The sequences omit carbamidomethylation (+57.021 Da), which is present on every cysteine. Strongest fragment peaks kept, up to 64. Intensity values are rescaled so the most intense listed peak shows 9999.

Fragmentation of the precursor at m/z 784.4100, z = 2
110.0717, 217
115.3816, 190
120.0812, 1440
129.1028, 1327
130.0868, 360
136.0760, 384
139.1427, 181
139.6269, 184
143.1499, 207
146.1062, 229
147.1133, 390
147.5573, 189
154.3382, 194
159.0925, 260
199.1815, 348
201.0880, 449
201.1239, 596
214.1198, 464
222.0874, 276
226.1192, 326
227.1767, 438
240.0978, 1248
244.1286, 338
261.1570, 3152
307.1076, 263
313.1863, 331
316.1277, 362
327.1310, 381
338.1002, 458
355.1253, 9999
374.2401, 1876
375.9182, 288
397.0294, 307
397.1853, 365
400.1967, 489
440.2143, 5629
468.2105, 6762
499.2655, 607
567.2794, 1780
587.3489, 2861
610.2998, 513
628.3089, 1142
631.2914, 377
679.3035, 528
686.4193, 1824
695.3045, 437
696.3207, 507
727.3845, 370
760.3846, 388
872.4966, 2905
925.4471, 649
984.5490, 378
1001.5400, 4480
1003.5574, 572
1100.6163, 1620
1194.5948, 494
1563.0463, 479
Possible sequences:
1. [Gln->pyro-Glu]-QQDLVEWVNVLNK (99%)
Mods: cyclisation to pyroglutamate on the N-terminus | Formula: C71H110N18O22 | Precursor mass error: +0.8 ppm | Backbone bonds with an ion: 10 of 12 | Source protein: Pleckstrin homology domain-containing family A member 1 (PLEKHA1, Q9HB21) | Position in protein: 97-109 | Measured neutral mass: 1566.805 Da | Residues whose order the peaks leave open: Q1-Q2, N9-V10
Interpreted peaks:
- 355.1253: b3
- 468.2105: b4
- 440.2143: a4
- 1001.5400: y8
- 261.1570: y2
- 872.4966: y7
- 587.3489: y5
- 374.2401: y3
- 686.4193: y6
- 567.2794: b5
- 1100.6163: y9
- 129.1028: y1-H2O
- 240.0978: b2
- 499.2655: internal WVNV
- 679.3035: b6-NH3
- 696.3207: b6
- 1194.5948: b10
- 400.1967: internal WVN
- 214.1198: internal VN
- 338.1002: b3-NH3
- 147.1133: y1
- 327.1310: a3
- 316.1277: internal EW
- 130.0868: y1-NH3
- 244.1286: y2-NH3
- 313.1863: internal VNV
- 222.0874: b2-H2O
- 159.0925: imm W

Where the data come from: The sample is from Homo sapiens. Tandem mass spectra were obtained by HCD.